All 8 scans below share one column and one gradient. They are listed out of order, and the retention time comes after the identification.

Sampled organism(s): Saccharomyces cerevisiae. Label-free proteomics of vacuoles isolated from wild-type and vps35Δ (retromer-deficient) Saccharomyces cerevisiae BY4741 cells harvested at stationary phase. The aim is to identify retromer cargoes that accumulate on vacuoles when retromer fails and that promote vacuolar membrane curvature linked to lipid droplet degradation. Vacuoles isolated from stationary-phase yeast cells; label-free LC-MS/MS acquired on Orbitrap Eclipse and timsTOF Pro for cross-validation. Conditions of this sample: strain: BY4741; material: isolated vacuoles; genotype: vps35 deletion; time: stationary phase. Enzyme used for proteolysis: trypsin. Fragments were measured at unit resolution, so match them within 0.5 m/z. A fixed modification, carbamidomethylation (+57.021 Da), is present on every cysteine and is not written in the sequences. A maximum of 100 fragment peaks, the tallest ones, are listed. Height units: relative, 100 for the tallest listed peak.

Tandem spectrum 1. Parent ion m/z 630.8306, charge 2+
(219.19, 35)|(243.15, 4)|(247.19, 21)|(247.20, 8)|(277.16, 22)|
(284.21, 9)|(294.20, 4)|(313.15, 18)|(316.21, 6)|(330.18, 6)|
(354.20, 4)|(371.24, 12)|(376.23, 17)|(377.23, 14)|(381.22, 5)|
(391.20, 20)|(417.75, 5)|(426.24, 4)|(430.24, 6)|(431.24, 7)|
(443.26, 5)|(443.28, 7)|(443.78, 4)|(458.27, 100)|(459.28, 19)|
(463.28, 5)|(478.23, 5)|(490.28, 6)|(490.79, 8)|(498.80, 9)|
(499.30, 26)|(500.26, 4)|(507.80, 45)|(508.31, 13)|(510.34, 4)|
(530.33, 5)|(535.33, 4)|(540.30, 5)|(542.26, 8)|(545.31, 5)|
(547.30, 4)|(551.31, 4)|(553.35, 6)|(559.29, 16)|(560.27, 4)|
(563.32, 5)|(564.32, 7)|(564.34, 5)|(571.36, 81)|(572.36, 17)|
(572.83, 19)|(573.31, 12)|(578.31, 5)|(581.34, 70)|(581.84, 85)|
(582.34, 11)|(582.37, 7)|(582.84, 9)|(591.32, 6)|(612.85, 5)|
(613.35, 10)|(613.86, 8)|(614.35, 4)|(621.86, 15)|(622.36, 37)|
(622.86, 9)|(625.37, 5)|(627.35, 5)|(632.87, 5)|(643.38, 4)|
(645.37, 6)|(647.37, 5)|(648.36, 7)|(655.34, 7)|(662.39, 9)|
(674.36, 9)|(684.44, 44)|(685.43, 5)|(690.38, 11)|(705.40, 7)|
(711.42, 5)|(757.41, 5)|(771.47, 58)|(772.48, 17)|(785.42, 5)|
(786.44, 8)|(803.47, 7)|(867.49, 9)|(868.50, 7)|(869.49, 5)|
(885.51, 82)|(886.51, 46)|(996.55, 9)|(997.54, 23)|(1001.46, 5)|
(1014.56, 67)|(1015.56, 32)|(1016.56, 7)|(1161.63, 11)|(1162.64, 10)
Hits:
* VFENSLISSHK	almost certain
Assignments: 284.21 (y2) | 371.24 (y3) | 458.27 (y4) | 571.36 (y5) | 684.44 (y6) | 771.47 (y7) | 885.51 (y8) | 443.28 (y8(2+)) | 1014.56 (y9) | 507.80 (y9(2+)) | 1161.63 (y10) | 581.34 (y10(2+)) | 247.19 (b2) | 376.23 (b3) | 490.28 (b4) | 690.38 (b6) | 803.47 (b7) | 354.20 (y3-NH3) | 553.35 (y5-H2O) | 867.49 (y8-H2O) | 996.55 (y9-H2O) | 997.54 (y9-NH3) | 559.29 (b5-H2O) | 785.42 (b7-H2O) | 786.44 (b7-NH3) | 219.19 (a2) | 662.39 (a6) | 621.86 (p-H2O(2+)) | 459.28 (y4 M+1) | 572.36 (y5 M+1) | 685.43 (y6 M+1) | 772.48 (y7 M+1) | 886.51 (y8 M+1) | 1015.56 (y9 M+1) | 1162.64 (y10 M+1)
RT: 12.6 min

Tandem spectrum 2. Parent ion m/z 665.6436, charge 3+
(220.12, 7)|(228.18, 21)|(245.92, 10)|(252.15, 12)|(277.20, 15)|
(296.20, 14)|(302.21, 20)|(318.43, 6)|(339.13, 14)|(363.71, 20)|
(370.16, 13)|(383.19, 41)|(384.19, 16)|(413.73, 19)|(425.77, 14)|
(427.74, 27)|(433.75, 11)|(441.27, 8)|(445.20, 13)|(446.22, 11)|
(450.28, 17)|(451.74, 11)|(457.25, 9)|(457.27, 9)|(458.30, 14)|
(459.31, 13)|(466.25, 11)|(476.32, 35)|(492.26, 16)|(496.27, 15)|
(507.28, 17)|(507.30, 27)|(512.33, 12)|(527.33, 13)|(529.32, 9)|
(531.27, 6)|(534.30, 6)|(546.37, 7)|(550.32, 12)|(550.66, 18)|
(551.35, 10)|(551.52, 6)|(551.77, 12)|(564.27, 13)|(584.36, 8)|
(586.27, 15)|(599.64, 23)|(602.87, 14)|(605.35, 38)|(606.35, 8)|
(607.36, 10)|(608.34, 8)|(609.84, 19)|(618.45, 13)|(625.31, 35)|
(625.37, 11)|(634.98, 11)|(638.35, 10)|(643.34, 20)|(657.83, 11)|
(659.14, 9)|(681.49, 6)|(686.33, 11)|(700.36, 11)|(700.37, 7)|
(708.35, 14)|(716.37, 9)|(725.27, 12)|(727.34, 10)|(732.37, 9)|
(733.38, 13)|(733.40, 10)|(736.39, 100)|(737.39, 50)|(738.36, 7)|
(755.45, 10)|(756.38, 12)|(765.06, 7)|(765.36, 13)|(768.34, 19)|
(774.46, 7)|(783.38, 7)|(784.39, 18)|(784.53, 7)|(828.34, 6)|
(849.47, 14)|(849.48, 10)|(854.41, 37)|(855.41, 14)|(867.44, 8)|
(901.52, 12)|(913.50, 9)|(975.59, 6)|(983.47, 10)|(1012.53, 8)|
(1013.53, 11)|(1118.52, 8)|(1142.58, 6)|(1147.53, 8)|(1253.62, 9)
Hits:
* NHMIETGAEYIMELTDK	almost certain
Assignments: 476.32 (y4) | 605.35 (y5) | 736.39 (y6) | 849.47 (y7) | 1012.53 (y8) | 252.15 (b2) | 383.19 (b3) | 496.27 (b4) | 625.31 (b5) | 363.71 (b6(2+)) | 783.38 (b7) | 854.41 (b8) | 427.74 (b8(2+)) | 983.47 (b9) | 492.26 (b9(2+)) | 867.44 (b15(2+)) | 458.30 (y4-H2O) | 708.35 (b6-H2O) | 765.36 (b7-H2O) | 606.35 (y5 M+1) | 737.39 (y6 M+1) | 855.41 (b8 M+1)
RT: 21.6 min

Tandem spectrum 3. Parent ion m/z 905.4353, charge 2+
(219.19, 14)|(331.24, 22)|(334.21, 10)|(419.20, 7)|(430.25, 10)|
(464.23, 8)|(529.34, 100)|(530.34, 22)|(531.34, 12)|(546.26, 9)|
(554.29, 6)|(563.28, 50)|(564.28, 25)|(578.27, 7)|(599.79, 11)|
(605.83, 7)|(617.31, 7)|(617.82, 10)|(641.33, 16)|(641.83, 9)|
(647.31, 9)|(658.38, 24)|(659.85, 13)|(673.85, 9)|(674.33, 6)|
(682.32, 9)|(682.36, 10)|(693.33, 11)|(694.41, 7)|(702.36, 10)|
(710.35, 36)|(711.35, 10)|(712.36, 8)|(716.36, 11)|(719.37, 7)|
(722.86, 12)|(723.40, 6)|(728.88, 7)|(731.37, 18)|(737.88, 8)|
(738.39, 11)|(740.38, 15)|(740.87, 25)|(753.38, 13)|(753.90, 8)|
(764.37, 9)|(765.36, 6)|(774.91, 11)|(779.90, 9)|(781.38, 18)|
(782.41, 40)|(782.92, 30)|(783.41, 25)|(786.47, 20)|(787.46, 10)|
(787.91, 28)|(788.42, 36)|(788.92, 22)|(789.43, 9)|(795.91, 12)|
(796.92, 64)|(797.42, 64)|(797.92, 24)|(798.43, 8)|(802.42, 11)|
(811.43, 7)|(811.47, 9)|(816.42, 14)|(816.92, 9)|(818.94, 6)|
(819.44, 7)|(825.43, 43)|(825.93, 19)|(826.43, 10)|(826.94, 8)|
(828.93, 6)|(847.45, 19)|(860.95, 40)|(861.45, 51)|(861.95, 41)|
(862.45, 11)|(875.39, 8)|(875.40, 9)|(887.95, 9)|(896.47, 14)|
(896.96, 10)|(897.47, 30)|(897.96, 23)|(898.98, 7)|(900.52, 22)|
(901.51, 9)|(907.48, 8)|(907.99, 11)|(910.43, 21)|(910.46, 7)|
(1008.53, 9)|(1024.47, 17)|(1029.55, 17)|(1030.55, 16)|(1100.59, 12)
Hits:
* FVSNDFAENKEPTIGAA	almost certain
Assignments: 331.24 (y4) | 529.34 (y6) | 658.38 (y7) | 786.47 (y8) | 900.52 (y9) | 1029.55 (y10) | 1100.59 (y11) | 782.41 (y15(2+)) | 334.21 (b3) | 563.28 (b5) | 710.35 (b6) | 781.38 (b7) | 910.43 (b8) | 1024.47 (b9) | 796.92 (b14(2+)) | 825.43 (b15(2+)) | 860.95 (b16(2+)) | 430.25 (b4-H2O) | 546.26 (b5-NH3) | 693.33 (b6-NH3) | 764.37 (b7-NH3) | 219.19 (a2) | 682.36 (a6) | 753.38 (a7) | 896.47 (p-H2O(2+)) | 530.34 (y6 M+1) | 711.35 (b6 M+1) | 787.46 (y8 M+1) | 901.51 (y9 M+1)
RT: 15.5 min

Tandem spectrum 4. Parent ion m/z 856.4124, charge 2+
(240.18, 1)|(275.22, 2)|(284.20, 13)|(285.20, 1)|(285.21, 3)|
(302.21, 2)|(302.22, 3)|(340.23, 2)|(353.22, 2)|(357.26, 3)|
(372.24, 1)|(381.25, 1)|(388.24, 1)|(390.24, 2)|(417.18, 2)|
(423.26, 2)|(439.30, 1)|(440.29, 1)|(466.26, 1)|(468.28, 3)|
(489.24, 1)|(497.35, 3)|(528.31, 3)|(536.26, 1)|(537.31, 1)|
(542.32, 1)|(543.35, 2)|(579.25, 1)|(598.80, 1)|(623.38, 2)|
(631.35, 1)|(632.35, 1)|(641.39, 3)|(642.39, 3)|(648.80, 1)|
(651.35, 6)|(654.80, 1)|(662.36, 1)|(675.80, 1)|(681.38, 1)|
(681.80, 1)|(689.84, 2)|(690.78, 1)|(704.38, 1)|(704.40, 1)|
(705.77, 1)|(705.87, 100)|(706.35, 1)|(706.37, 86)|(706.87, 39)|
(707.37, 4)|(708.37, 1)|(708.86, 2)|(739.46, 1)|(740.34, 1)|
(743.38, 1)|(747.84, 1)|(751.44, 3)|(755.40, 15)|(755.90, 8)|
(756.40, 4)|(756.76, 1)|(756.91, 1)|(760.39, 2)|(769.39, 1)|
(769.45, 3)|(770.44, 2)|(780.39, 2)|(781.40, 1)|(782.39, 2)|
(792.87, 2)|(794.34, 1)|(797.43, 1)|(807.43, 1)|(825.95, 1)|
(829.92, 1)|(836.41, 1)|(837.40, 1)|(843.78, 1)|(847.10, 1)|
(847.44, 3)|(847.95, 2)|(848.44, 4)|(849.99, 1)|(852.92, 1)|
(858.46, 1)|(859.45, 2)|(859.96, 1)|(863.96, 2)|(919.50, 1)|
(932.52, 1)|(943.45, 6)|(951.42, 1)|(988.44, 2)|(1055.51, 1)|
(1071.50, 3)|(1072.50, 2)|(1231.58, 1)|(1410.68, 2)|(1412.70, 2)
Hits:
* TTVPELQYENFDGAK	almost certain
Assignments: 390.24 (y4) | 651.35 (y6) | 780.39 (y7) | 943.45 (y8) | 1071.50 (y9) | 705.87 (y12(2+)) | 755.40 (y13(2+)) | 302.22 (b3) | 528.31 (b5) | 641.39 (b6) | 769.45 (b7) | 284.20 (b3-H2O) | 623.38 (b6-H2O) | 751.44 (b7-H2O) | 847.44 (p-H2O(2+)) | 781.40 (y7 M+1) | 1072.50 (y9 M+1)
RT: 16.5 min

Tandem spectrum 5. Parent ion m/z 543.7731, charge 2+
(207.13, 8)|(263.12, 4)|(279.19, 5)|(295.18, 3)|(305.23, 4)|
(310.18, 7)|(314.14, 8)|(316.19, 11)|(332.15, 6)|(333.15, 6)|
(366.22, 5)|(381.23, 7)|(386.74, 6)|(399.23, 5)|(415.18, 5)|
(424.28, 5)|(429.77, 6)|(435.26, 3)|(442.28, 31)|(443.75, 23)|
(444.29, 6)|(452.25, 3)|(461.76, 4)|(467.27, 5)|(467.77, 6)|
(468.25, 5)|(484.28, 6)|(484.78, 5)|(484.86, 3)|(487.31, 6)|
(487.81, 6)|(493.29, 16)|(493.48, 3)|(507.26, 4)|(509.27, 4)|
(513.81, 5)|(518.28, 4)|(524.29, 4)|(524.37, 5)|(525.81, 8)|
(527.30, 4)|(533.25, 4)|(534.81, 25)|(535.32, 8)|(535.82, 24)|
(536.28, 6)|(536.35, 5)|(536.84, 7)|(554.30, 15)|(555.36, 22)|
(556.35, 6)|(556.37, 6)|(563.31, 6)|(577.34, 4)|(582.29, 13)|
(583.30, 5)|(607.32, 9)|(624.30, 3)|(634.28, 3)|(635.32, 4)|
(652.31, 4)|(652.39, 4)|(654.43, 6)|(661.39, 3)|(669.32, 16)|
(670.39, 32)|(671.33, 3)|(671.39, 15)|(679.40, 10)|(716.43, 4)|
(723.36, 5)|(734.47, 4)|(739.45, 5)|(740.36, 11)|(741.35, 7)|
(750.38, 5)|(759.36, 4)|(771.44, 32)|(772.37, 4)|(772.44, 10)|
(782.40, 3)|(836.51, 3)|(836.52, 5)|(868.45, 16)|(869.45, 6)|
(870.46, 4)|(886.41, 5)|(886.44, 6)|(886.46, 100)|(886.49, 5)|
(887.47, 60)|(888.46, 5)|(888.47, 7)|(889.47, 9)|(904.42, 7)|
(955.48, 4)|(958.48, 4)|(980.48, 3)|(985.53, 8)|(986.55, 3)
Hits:
* TVDTDIHSAK	almost certain
Assignments: 305.23 (y3) | 442.28 (y4) | 555.36 (y5) | 670.39 (y6) | 771.44 (y7) | 886.46 (y8) | 443.75 (y8(2+)) | 985.53 (y9) | 493.29 (y9(2+)) | 316.19 (b3) | 782.40 (b7) | 424.28 (y4-H2O) | 652.39 (y6-H2O) | 868.45 (y8-H2O) | 399.23 (b4-H2O) | 534.81 (p-H2O(2+)) | 556.35 (y5 M+1) | 671.33 (y6 M+1) | 772.37 (y7 M+1) | 986.55 (y9 M+1)
RT: 7.2 min

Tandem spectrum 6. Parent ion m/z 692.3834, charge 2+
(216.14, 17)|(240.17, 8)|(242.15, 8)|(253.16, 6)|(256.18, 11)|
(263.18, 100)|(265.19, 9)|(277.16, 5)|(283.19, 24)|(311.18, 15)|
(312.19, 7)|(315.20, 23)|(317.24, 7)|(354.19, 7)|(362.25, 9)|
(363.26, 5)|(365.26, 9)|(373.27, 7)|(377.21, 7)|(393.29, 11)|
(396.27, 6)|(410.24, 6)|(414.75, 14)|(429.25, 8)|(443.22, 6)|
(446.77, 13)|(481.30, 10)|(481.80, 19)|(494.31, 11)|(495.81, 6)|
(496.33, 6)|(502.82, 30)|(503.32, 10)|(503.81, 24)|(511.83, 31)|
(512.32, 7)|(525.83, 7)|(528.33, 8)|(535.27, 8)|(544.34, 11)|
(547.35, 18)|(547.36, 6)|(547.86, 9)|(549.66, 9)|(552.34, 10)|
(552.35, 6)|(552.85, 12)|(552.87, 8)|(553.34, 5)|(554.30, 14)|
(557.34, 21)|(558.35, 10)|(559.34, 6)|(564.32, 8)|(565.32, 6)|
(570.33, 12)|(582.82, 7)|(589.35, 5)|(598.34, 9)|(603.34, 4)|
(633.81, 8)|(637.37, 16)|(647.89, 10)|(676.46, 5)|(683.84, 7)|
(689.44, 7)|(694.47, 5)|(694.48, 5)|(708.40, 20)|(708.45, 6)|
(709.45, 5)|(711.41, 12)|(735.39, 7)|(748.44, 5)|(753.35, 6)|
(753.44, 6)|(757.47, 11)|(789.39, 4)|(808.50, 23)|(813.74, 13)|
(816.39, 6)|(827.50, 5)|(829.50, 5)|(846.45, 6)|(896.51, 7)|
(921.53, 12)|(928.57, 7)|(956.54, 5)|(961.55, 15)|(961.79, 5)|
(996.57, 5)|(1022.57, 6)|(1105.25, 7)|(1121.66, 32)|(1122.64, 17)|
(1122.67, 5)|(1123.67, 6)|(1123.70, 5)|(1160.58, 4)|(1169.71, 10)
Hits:
* SQVNKPGPLTVPF	almost certain
Assignments: 263.18 (y2) | 362.25 (y3) | 827.50 (y8) | 216.14 (b2) | 315.20 (b3) | 429.25 (b4) | 557.34 (b5) | 711.41 (b7) | 808.50 (b8) | 921.53 (b9) | 1022.57 (b10) | 511.83 (b10(2+)) | 1121.66 (b11) | 637.37 (b6-NH3) | 694.48 (b7-NH3) | 1122.64 (b11 M+1)
RT: 19.7 min

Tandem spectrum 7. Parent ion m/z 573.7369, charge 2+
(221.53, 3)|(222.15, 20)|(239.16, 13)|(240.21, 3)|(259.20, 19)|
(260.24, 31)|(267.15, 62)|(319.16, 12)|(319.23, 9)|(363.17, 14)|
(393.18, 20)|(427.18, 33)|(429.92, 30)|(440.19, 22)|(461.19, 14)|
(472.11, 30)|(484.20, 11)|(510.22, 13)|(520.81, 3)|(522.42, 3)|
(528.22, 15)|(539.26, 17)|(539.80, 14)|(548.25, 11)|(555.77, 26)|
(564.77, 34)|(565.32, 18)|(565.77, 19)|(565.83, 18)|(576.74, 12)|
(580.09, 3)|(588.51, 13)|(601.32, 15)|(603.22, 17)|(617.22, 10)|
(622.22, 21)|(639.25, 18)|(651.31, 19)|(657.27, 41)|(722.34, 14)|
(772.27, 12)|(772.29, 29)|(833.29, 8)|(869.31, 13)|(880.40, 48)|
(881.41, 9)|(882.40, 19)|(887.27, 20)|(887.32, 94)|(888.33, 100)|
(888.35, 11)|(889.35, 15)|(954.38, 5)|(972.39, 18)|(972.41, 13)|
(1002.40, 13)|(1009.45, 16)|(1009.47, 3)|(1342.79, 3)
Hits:
* HECTEDDLK	almost certain
Assignments: 260.24 (y2) | 880.40 (y7) | 1009.45 (y8) | 267.15 (b2) | 427.18 (b3) | 528.22 (b4) | 657.27 (b5) | 772.29 (b6) | 887.32 (b7) | 601.32 (y5-H2O) | 510.22 (b4-H2O) | 639.25 (b5-H2O) | 869.31 (b7-H2O) | 239.16 (a2) | 972.39 (a8) | 564.77 (p-H2O(2+)) | 881.41 (y7 M+1)
RT: 6.1 min

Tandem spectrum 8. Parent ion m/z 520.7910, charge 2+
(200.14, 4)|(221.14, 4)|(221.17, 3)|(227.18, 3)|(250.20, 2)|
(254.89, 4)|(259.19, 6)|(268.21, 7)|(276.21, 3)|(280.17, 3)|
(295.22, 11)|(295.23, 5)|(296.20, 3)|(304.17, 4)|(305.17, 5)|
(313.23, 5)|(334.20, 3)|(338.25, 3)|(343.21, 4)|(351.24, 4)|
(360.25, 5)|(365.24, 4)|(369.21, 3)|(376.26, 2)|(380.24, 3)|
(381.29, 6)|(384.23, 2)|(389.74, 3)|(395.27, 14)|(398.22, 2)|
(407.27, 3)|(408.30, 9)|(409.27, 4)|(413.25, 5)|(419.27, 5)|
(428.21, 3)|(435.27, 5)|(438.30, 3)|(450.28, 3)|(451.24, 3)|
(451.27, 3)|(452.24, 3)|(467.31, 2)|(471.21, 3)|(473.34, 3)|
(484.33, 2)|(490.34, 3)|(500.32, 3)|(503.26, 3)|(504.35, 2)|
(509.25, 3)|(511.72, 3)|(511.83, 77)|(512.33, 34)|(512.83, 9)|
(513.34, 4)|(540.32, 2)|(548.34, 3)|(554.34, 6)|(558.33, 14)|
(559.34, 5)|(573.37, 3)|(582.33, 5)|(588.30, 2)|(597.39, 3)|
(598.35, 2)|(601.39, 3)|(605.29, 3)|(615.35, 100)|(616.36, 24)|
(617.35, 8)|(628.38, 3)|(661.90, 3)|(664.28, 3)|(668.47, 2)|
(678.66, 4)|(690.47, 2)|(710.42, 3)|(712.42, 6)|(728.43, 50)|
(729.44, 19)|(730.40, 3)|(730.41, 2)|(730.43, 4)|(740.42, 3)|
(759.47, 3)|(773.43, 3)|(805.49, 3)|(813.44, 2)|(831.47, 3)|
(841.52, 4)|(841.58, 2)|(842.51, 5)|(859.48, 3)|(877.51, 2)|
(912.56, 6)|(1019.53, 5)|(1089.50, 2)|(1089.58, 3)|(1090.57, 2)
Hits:
* QAIIGYTFK	almost certain
Assignments: 395.27 (y3) | 558.33 (y4) | 615.35 (y5) | 728.43 (y6) | 841.52 (y7) | 912.56 (y8) | 200.14 (b2) | 313.23 (b3) | 276.21 (y2-H2O) | 540.32 (y4-H2O) | 710.42 (y6-H2O) | 295.22 (b3-H2O) | 408.30 (b4-H2O) | 628.38 (b6-H2O) | 877.51 (b8-NH3) | 511.83 (p-H2O(2+)) | 559.34 (y4 M+1) | 616.36 (y5 M+1)
RT: 16.4 min